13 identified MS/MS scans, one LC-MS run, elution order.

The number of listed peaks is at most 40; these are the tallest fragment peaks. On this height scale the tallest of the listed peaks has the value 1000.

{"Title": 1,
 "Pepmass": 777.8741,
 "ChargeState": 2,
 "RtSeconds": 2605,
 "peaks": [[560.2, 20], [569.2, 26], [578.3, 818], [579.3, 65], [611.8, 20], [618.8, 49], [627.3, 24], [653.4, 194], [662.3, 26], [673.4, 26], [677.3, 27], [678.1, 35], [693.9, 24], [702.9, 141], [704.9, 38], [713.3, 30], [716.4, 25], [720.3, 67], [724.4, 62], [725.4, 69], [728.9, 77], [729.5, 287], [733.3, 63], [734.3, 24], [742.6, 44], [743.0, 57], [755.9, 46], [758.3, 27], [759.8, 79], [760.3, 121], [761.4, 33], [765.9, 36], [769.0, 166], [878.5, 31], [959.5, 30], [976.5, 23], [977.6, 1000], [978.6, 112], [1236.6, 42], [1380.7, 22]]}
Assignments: 977.6 (y10 or b7) | 578.3 (y6) | 769.0 (prec-H2O^2) | 760.3 (b5-NH3 or y8-H2O) | 579.3 (y6 M+1) | 878.5 (b6) | 677.3 (y7)
Plausible peptides:
- [TMTpro]-DASQATVPGC[Carbamidomethyl]ASS (confidence 90%)

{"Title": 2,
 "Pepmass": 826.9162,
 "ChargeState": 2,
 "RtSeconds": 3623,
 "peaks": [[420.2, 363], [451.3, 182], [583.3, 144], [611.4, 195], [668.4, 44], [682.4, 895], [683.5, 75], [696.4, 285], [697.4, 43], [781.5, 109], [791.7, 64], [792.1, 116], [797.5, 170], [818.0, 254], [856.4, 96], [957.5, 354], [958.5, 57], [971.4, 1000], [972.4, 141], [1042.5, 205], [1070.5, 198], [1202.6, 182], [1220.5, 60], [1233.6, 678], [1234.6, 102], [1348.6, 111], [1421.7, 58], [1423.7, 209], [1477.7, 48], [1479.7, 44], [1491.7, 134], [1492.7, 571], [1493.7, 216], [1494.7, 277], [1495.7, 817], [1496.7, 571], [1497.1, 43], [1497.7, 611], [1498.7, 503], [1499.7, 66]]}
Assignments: 971.4 (b5) | 682.4 (y3) | 1233.6 (y7) | 420.2 (b1) | 957.5 (y5) | 696.4 (b3) | 818.0 (prec-H2O^2) | 1042.5 (b6) | 1070.5 (y6) | 611.4 (y2) | 451.3 (y1) | 1202.6 (b7) | 797.5 (y4) | 583.3 (b2) | 972.4 (b5 M+1) | 1234.6 (y7 M+1) | 856.4 (b4) | 683.5 (y3 M+1) | 958.5 (y5 M+1) | 668.4 (a3) | 697.4 (b3 M+1)
Plausible peptides:
- [TMTpro]-DYLC[Carbamidomethyl]DAC[Carbamidomethyl]K[TMTpro] (confidence 99%)

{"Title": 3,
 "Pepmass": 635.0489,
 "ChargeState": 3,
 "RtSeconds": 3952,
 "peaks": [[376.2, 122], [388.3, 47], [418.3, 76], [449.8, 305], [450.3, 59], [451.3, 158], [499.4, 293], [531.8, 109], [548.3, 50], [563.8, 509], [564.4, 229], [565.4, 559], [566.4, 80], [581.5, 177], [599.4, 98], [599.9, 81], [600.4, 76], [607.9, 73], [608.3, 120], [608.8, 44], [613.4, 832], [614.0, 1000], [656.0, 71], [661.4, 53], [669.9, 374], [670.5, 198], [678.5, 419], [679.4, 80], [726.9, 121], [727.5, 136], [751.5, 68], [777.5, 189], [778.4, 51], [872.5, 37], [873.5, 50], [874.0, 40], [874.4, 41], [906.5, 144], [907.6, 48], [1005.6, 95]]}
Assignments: 613.4 (b8^2) | 565.4 (y2) | 563.8 (b7^2) | 678.5 (y3) | 669.9 (b9^2) | 449.8 (b5^2) | 499.4 (b6^2) | 777.5 (y4) | 451.3 (y1) | 906.5 (y5) | 376.2 (b4^2) | 726.9 (b10^2) | 1005.6 (y6) | 679.4 (y3 M+1) | 566.4 (y2 M+1) | 418.3 (b1) | 751.5 (b4) | 778.4 (y4 M+1) | 548.3 (y2-NH3) | 907.6 (y5 M+1)
Plausible peptides:
- [TMTpro]-IPVHM[Oxidation]VEVINK[TMTpro] (confidence 99%)

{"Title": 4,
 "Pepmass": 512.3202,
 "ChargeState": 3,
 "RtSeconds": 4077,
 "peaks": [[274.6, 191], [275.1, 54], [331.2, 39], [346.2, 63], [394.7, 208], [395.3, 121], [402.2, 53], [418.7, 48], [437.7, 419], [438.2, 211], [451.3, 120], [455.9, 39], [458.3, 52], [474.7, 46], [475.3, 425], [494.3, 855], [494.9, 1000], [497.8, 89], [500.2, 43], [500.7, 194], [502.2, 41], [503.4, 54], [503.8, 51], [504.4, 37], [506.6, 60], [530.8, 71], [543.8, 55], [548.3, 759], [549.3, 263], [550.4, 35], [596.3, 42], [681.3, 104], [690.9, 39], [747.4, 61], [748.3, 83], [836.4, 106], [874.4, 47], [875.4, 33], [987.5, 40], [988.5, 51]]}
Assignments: 494.3 (b8^2) | 548.3 (y2) | 437.7 (b7^2) | 549.3 (y2 M+1) | 274.6 (y2^2) | 451.3 (y1) | 402.2 (b6^2) | 874.4 (b7) | 987.5 (b8) | 331.2 (y3^2) | 875.4 (b7 M+1)
Plausible peptides:
- [TMTpro]-AEGAGLALPK[TMTpro] (confidence 90%)

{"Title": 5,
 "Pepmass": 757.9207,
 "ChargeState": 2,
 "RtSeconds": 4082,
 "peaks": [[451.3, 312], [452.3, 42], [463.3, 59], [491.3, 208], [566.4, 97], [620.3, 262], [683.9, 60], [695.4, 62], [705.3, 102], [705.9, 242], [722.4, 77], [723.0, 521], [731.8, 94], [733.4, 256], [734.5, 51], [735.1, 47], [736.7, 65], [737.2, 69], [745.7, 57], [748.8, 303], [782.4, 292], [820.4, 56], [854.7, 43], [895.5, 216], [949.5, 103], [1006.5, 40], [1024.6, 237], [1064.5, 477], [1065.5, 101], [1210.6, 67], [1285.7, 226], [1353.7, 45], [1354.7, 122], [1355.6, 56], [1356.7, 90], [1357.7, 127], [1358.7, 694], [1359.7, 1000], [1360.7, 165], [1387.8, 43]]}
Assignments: 1064.5 (b6) | 451.3 (y1) | 748.8 (prec-H2O^2) | 782.4 (y4) | 620.3 (b2) | 733.4 (b3) | 1024.6 (y6) | 895.5 (y5) | 491.3 (b1) | 949.5 (b5) | 705.3 (a3) | 1065.5 (b6 M+1) | 566.4 (y2) | 695.4 (y3) | 463.3 (a1) | 820.4 (b4) | 734.5 (b3 M+1) | 452.3 (y1 M+1) | 1006.5 (y6-H2O)
Plausible peptides:
- [TMTpro]-WEISEDK[TMTpro] (confidence 99%)

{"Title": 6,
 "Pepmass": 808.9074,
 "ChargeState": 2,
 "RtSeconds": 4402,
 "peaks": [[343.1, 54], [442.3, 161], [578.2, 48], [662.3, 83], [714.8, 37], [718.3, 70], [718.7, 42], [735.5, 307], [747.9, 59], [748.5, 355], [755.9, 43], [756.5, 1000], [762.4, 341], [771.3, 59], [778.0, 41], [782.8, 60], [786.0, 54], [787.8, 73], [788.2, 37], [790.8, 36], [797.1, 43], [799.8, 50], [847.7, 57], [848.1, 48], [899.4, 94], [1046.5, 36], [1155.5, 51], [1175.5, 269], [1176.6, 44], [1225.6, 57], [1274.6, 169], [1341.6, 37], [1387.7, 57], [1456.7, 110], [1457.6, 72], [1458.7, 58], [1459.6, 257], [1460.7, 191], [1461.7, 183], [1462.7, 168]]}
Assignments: 1175.5 (b7) | 1274.6 (b8) | 442.3 (y4) | 899.4 (b5) | 718.3 (y6) | 1225.6 (y10) | 343.1 (y3) | 799.8 (prec-H2O^2) | 1176.6 (b7 M+1) | 1046.5 (b6)
Plausible peptides:
- [TMTpro]-SAC[Carbamidomethyl]FEFEVPAR (confidence 99%)

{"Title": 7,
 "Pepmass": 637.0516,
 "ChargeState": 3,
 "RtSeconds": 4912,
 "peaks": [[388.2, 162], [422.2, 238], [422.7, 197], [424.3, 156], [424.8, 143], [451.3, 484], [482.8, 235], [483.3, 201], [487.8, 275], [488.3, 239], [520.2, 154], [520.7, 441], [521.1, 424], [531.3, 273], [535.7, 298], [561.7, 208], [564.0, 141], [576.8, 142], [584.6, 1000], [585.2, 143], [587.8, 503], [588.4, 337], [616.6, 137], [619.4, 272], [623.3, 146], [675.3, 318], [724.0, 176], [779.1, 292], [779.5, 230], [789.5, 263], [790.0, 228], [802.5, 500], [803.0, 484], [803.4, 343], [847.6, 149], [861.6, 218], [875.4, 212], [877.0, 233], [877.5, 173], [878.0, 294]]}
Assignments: 451.3 (y1) | 588.4 (y2) | 675.3 (y3 or b4) | 487.8 (b7^2) | 422.2 (b6-H2O^2)
Plausible peptides:
- [TMTpro]-AEGLSVIFISHK[TMTpro] (confidence 90%)

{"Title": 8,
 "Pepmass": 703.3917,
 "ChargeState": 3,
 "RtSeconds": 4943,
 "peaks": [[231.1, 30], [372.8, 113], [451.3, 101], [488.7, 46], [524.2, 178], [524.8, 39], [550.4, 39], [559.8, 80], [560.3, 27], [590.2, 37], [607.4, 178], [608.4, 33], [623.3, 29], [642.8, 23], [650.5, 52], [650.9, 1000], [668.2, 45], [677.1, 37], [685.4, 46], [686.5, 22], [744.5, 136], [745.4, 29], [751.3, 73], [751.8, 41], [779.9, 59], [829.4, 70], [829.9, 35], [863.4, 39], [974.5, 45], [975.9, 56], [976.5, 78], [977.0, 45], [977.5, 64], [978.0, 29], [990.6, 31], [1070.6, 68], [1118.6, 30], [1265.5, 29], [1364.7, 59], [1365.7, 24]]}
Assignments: 524.2 (b7^2) | 607.4 (y3) | 744.5 (y4) | 372.8 (y4^2) | 451.3 (y1) | 559.8 (b8^2) | 976.5 (b6) | 751.3 (b11^2) | 829.4 (b13^2) | 779.9 (b12^2) | 1364.7 (b10) | 863.4 (b5) | 550.4 (y2) | 608.4 (y3 M+1) | 990.6 (y6) | 1118.6 (b8) | 745.4 (y4 M+1) | 1265.5 (b9) | 623.3 (y9^2) | 1365.7 (b10 M+1)
Plausible peptides:
- [TMTpro]-NDAEELAAFVHGVK[TMTpro] (confidence 99%)

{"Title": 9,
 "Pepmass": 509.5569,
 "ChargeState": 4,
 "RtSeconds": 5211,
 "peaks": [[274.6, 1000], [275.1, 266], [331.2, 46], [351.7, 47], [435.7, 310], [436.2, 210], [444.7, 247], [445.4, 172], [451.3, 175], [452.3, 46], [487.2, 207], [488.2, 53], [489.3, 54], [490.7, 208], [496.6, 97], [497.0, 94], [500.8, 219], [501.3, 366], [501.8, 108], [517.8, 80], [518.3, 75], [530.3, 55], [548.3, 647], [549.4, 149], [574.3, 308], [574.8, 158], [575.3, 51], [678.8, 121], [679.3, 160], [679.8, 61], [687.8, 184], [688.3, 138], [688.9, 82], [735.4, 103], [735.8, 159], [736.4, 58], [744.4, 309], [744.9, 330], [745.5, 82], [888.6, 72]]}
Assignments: 274.6 (y2^2) | 548.3 (y2) | 501.3 (b7^2) | 744.9 (b12^2) | 574.3 (y8^2) | 687.8 (b11^2) | 451.3 (y1) | 549.4 (y2 M+1) | 517.8 (y7^2) | 888.6 (b6) | 489.3 (y6^2) | 452.3 (y1 M+1) | 331.2 (y3^2)
Plausible peptides:
- [TMTpro]-LNLGSVIGNSDLPK[TMTpro] (confidence 90%)

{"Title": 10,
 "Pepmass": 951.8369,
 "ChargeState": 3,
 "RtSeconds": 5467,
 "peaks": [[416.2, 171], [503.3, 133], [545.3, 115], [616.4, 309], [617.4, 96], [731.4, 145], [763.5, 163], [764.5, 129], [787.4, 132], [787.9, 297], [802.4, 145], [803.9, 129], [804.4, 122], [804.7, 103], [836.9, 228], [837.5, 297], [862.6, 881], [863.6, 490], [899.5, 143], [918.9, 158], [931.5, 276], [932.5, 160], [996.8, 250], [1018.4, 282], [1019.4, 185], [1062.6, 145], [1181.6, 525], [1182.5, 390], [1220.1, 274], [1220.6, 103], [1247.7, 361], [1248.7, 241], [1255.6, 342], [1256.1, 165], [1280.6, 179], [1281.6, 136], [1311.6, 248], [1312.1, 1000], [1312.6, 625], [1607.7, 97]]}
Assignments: 1312.1 (b23^2) | 862.6 (b5) | 1181.6 (y11) | 863.6 (b5 M+1) | 1182.5 (y11 M+1) | 1247.7 (b9) | 1255.6 (b22^2) | 616.4 (b3 or y6) | 787.9 (b13^2) | 837.5 (b14^2) | 1018.4 (y10) | 931.5 (y9) | 1220.1 (b21^2) | 996.8 (y20^2) | 1248.7 (b9 M+1) | 1019.4 (y10 M+1) | 1280.6 (y12) | 416.2 (y4) | 763.5 (b4) | 932.5 (y9 M+1) | 918.9 (b15^2) | 731.4 (y7) | 802.4 (y8) | 1281.6 (y12 M+1) | 503.3 (b2) | 803.9 (y16^2) | 545.3 (y5)
Plausible peptides:
- [TMTpro]-VVLFVSPSNPTGAVYSEADAEAIGR (confidence 99%)

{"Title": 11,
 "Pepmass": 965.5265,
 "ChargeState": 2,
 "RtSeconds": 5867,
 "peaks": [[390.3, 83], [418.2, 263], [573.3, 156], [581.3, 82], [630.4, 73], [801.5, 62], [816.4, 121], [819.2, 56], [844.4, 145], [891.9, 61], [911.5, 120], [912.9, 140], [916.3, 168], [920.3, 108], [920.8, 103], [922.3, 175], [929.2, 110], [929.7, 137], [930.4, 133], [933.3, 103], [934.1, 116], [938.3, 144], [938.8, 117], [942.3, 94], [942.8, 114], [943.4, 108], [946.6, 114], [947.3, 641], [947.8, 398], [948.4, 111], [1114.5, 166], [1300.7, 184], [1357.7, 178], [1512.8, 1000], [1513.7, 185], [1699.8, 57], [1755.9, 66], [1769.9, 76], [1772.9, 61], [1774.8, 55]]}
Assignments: 1512.8 (y14) | 418.2 (b1) | 1513.7 (y14 M+1) | 1300.7 (y12) | 1357.7 (b10) | 1114.5 (y10) | 573.3 (y5) | 929.7 (b6) | 930.4 (y8) | 816.4 (b5) | 911.5 (b6-H2O) | 390.3 (a1) | 630.4 (b3) | 1755.9 (b14) | 801.5 (y7)
Plausible peptides:
- [TMTpro]-IPDADLAELDALVDR (confidence 99%)

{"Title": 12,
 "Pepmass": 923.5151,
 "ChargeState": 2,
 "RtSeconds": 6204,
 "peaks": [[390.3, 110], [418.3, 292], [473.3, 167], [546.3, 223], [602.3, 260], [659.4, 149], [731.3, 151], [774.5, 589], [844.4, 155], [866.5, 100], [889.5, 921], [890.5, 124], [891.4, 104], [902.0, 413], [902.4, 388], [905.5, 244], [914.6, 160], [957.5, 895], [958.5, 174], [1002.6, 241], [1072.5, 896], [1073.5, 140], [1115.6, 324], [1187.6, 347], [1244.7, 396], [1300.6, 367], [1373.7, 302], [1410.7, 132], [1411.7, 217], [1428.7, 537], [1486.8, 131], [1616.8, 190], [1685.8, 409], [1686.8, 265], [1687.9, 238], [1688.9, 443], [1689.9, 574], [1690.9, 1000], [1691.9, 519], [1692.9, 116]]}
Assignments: 889.5 (b5) | 1072.5 (y9) | 957.5 (y8) | 774.5 (b4) | 1428.7 (y12) | 1244.7 (b8) | 1300.6 (y11) | 1187.6 (y10) | 1115.6 (b7) | 1373.7 (b9) | 418.3 (b1) | 602.3 (y5) | 1002.6 (b6) | 546.3 (b2) | 1411.7 (y12-NH3) | 958.5 (y8 M+1) | 473.3 (y4) | 914.6 (prec-H2O^2) | 844.4 (y7) | 731.3 (y6) | 659.4 (b3) | 1073.5 (y9 M+1) | 1410.7 (y12-H2O) | 1486.8 (b10) | 890.5 (b5 M+1) | 390.3 (a1)
Plausible peptides:
- [TMTpro]-LQLDDLLEELQGR (confidence 99%)

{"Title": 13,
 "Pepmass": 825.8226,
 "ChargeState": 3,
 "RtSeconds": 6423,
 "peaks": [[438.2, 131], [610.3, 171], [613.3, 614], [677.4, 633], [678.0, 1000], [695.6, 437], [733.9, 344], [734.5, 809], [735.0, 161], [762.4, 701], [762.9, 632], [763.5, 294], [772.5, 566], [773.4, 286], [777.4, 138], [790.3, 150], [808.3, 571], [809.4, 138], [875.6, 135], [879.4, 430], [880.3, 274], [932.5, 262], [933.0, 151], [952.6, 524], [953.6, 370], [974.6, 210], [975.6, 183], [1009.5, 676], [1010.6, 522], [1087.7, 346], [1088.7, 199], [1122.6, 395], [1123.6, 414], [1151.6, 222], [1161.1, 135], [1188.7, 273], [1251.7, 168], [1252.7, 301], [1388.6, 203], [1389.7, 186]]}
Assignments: 1009.5 (y9) | 677.4 (b10^2) | 762.9 (b12^2) | 613.3 (y5) | 952.6 (y8) | 1010.6 (y9 M+1) | 1122.6 (y10) | 953.6 (y8 M+1) | 1087.7 (b8) | 733.9 (b11^2) | 932.5 (b15^2) | 1151.6 (b19^2) | 974.6 (b7) | 1388.6 (y12) | 1088.7 (b8 M+1) | 1389.7 (y12 M+1) | 1251.7 (y11) | 875.6 (b6) | 438.2 (b6^2)
Plausible peptides:
- [TMTpro]-GTSVLLVLHELGPLEPLIDR (confidence 99%)

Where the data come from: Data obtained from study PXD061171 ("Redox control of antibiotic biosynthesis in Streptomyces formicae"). The analysed material came from Streptomyces formicae. Recorded for this sample: material: whole-cell biomass; medium: SFM agar; time: 5 days growth. Cleavage enzyme: trypsin. Tandem mass spectra were obtained on Orbitrap Eclipse by means of CID fragmentation. Fragments were measured at unit resolution, so match them within 0.5 m/z.